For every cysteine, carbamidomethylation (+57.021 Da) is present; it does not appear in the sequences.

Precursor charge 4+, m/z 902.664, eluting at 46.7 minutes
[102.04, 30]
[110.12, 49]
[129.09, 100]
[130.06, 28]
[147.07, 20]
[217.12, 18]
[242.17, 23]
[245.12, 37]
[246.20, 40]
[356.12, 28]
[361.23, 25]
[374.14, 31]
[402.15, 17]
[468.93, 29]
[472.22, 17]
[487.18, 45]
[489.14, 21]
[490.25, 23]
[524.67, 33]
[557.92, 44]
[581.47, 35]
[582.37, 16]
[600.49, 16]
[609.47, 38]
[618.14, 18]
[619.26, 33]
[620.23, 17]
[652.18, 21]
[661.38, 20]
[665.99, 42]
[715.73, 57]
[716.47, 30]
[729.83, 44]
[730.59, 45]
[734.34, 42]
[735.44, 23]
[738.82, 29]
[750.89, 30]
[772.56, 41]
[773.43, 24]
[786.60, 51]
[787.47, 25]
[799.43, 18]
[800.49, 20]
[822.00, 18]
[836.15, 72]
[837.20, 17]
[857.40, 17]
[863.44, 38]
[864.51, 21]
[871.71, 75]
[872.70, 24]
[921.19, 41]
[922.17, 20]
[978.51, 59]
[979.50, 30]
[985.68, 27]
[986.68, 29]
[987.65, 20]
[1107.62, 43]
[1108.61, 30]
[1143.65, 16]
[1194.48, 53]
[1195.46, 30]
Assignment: LKCGSGPVHISGQHLVAVEEDAESEDEDEEDVK, high
Molecular formula: C149H235N41O61S
Calculated monoisotopic mass: 3606.6268 Da
Bonds covered: 21 of 32
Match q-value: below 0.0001
From protein: Nucleophosmin (Npm1, Q61937)
Residues: 102-134
Residues whose order the peaks leave open: L1-K2, G4-V8, I10-Q13, E20-D21, A22-E23, S24-E25
Ions assigned: H immonium at 110.12 | y1-H2O+ at 129.09 | y1+ at 147.07 | b2+ at 242.17 | y2+ at 246.20 | y3+ at 361.23 | a3+ at 374.14 | b3+ at 402.15 | b9++ at 468.93 | y4-H2O+ at 472.22 | y4+ at 490.25 | b16+++ at 557.92 | b17+++ at 581.47 | y5+ at 619.26 | y5+ 13C at 620.23 | b13++ at 661.38 | b14++ at 729.83 | y6+ at 734.34 | y6+ 13C at 735.44 | b21+++ at 738.82 | b15++ at 786.60 | b8+ at 799.43 | b16++ at 836.15 | y7+ at 863.44 | y7+ 13C at 864.51 | b17++ at 871.71 | b18++ at 921.19 | y8+ at 978.51 | y8+ 13C at 979.50 | b19++ at 985.68 | b21++ or y9+ at 1107.62 | y10+ at 1194.48 | y10+ 13C at 1195.46

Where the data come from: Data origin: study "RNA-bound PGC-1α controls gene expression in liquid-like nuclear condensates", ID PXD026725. Organism: Mus musculus. Proteins were digested with trypsin. The fragment scans are low resolution (about ±0.5 m/z).